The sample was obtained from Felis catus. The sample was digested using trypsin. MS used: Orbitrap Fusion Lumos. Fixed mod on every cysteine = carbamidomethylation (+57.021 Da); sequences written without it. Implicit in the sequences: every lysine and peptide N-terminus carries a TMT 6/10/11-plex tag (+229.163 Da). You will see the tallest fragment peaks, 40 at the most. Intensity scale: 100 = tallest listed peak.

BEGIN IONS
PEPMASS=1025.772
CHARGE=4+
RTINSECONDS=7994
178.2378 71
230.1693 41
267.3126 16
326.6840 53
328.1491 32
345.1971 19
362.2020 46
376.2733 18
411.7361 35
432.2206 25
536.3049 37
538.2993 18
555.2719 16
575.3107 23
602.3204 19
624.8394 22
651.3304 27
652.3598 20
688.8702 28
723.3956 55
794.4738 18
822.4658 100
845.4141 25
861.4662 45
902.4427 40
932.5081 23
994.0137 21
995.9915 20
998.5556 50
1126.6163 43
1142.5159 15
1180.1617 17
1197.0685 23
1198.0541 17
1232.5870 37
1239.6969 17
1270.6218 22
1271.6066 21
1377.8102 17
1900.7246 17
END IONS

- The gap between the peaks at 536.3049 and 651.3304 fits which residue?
  That is a gap of 115.0255, so it matches aspartate (D) (residue mass 115.0269).

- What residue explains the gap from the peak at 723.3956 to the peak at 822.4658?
  The match is valine (V): gap 99.0702, residue mass 99.0684.

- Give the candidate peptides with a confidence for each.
  N(deam)GLHAVPTEVQFLAGTEDKDCPEAEAPLDCK
Match probability: 0.98

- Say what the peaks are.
  230.1693 [cleaved tag] | 326.6840 [b4^2+] | 328.1491 [internal-PTE] | 345.1971 [b1] | 362.2020 [b5^2+] | 376.2733 [y1] | 411.7361 [b6^2+] | 536.3049 [y2] | 555.2719 [internal-PTEVQ] | 575.3107 [b9^2+] | 624.8394 [b10^2+] | 651.3304 [y3] | 652.3598 [b4] | 688.8702 [b11^2+] | 723.3956 [b5] | 794.4738 [a6] | 822.4658 [b6] | 861.4662 [y5] | 932.5081 [y6] | 995.9915 [y13^2+] | 1197.0685 [y17^2+] | 1232.5870 [y18^2+]

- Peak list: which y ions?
  y1, y2, y3, y5, y6, y13, y17 and y18.

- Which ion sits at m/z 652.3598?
  The peak at m/z 652.3598 is the ion b4, which here means the first 4 residues (NGLH), charge 1+.

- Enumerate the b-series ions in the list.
  b1, b4, b5, b6, b9, b10 and b11.

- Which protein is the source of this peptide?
  Solute carrier family 13 member 3 (SLC13A3, A0ABI7YKD9), residues 185 to 215.